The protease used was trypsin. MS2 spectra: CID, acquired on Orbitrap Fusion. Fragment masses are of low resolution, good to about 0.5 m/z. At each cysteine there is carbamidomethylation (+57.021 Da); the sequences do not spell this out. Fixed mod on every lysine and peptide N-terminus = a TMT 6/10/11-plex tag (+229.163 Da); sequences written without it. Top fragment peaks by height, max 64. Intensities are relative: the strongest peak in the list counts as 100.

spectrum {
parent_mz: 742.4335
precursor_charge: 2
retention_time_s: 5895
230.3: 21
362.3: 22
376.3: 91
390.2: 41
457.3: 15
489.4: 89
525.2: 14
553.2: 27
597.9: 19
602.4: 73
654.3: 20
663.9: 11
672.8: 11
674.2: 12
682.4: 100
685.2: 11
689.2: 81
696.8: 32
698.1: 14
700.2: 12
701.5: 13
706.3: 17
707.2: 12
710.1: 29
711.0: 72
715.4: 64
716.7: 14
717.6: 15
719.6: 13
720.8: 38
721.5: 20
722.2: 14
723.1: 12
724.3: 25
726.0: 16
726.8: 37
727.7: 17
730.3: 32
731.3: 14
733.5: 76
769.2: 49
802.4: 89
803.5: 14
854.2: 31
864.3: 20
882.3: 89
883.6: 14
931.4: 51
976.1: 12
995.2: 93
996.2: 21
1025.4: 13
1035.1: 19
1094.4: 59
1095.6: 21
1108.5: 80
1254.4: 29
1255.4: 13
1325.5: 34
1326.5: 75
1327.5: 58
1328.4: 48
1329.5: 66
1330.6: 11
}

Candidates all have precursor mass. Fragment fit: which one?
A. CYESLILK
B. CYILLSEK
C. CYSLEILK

A fits best. Number of matched b and y ions: 14 for A, 6 for B and 11 for C.

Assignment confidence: high
Fragment annotation:
* 362.3 = a1
* 376.3 = y1
* 390.2 = b1
* 489.4 = y2
* 525.2 = a2
* 553.2 = b2
* 602.4 = y3
* 654.3 = a3
* 682.4 = b3
* 715.4 = y4
* 733.5 = prec-H2O 2+
* 769.2 = b4
* 802.4 = y5
* 803.5 = y5 isotope
* 864.3 = b5-H2O
* 882.3 = b5
* 931.4 = y6
* 995.2 = b6
* 996.2 = b6 isotope
* 1094.4 = y7
* 1108.5 = b7